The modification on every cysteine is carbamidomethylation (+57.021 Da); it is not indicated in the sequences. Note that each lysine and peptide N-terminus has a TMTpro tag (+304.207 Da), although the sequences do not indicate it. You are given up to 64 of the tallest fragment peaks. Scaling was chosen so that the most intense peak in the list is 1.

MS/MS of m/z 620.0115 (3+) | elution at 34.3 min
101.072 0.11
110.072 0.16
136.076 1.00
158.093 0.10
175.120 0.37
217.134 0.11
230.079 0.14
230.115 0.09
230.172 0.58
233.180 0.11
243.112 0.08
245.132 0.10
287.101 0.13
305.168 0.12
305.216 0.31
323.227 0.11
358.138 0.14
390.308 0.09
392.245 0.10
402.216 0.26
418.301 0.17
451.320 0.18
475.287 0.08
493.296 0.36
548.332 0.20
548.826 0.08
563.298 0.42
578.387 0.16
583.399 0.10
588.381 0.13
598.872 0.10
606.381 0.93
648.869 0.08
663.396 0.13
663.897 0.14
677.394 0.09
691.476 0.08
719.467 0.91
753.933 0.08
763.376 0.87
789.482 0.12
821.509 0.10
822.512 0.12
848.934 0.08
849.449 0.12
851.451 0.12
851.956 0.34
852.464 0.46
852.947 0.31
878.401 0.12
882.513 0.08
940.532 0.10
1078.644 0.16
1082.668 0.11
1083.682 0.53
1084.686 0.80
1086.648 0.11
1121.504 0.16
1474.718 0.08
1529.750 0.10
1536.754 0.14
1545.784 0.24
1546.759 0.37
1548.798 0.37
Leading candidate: KGWDAEGSPFR
How sure: 99%
Mods: only the fixed ones; Molecular formula: C72[13C]14H130N18[15N]4O23; Theoretical neutral mass: 1857.0030 Da; From protein: NudC domain-containing protein 3 (Nudcd3, Q8R1N4); Position in protein: 335-345; Species: Mus musculus
Ion assignments: 175.120 -> y1, 563.298 -> y5, 763.376 -> y7, 878.401 -> y8, 1121.504 -> y10, 548.332 -> b4++, 158.093 -> y1-NH3, 402.216 -> y3-NH3, 305.216 -> intact tag

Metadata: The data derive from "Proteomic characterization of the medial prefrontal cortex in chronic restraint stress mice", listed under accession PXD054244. Species of origin: Mus musculus. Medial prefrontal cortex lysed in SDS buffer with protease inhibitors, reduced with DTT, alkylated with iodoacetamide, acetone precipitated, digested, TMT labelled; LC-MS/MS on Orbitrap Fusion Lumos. Sample details: material: medial prefrontal cortex. The enzyme used for digestion was trypsin. MS instrument: Orbitrap Fusion Lumos.